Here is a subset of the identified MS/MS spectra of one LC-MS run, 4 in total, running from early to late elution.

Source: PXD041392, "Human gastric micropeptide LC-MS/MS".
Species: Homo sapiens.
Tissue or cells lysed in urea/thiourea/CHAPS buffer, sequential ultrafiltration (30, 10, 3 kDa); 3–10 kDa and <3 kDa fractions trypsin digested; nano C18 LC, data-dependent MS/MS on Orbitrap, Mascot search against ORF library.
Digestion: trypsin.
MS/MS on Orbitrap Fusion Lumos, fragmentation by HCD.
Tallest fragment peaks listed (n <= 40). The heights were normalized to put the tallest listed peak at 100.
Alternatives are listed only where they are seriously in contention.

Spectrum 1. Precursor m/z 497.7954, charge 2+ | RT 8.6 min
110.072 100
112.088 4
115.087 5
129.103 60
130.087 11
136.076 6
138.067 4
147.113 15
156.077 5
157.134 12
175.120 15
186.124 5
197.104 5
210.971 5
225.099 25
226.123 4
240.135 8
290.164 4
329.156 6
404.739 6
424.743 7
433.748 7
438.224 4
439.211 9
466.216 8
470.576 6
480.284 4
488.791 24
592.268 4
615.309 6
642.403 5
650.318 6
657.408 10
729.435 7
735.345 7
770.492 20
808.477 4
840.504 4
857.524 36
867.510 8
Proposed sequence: HSLSGRPLK
Probability correct: 99%
PTMs: none
Precursor error: +4.3 ppm
Bonds covered: 4 of 8
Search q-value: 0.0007
Neutral mass: 993.576 Da
Order taken from the database: S4-L8
Peak assignments:
mz,ion
147.11,y1
657.41,y6
770.49,y7
857.52,y8
225.10,b2
424.74,b8(2+)
129.10,y1-H2O
130.09,y1-NH3
840.50,y8-NH3
197.10,a2
488.79,p-H2O(2+)
110.07,Imm-H
112.09,Imm-R-NH3

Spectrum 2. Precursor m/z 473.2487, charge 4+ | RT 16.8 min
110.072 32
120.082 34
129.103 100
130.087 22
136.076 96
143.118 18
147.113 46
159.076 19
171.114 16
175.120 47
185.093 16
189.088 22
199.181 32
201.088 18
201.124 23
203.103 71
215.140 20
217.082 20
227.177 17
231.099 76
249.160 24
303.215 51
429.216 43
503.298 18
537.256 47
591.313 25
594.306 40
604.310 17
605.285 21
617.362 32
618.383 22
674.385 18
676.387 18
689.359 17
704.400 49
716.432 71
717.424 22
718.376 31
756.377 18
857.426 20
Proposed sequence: GLKYELISETGGSHDKR
Probability correct: 99%
PTMs: none
Precursor error: +0.7 ppm
Bonds covered: 8 of 16
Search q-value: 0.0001
Neutral mass: 1888.966 Da
Order taken from the database: G1-L2, K3-E5, S8-E9, G11-D15
Peak assignments:
mz,ion
175.12,y1
303.22,y2
756.38,y7
857.43,y8
429.22,y8(2+)
537.26,y10(2+)
171.11,b2
591.31,b5
704.40,b6
143.12,a2
110.07,Imm-H
136.08,Imm-Y

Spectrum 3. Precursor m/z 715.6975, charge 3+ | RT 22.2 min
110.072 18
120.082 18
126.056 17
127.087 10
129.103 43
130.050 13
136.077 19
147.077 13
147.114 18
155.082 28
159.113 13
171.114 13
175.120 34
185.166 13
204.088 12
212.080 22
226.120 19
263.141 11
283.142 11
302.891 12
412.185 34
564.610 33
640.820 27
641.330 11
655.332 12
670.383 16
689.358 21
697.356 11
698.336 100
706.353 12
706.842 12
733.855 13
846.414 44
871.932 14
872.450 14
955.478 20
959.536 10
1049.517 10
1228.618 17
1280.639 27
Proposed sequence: SVGPLPQADPEVGTAAHQTNR
Probability correct: 90%
PTMs: none
Precursor error: +4.5 ppm
Bonds covered: 7 of 20
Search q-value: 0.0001
Neutral mass: 2144.071 Da
Order taken from the database: S1-L5, P6-Q7, P10-V12, G13-A16, H17-N20
Peak assignments:
mz,ion
175.12,y1
655.33,y5
955.48,y9
1280.64,y12
640.82,y12(2+)
698.34,y13(2+)
733.86,y14(2+)
846.41,y16(2+)
226.12,b3-H2O
159.11,a2
127.09,GP-CO internal
155.08,GP internal
412.19,PQAD internal
110.07,Imm-H

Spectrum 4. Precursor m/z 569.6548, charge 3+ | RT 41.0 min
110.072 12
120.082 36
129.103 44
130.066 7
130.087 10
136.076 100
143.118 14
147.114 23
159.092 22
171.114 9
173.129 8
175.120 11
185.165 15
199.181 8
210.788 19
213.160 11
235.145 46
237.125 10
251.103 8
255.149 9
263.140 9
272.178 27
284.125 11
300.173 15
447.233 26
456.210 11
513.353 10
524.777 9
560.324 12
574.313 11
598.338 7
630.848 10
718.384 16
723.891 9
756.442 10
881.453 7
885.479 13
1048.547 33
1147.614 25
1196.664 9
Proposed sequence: SKDIVLVAYSALGSQR
Probability correct: 90%
PTMs: none
Precursor error: +3.7 ppm
Bonds covered: 5 of 15
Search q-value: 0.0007
Neutral mass: 1705.943 Da
Order taken from the database: S1-A8, S10-A11, G13-Q15
Peak assignments:
mz,ion
175.12,y1
447.23,y4
560.32,y5
718.38,y7
881.45,y8
1147.61,b11
574.31,b11(2+)
136.08,Imm-Y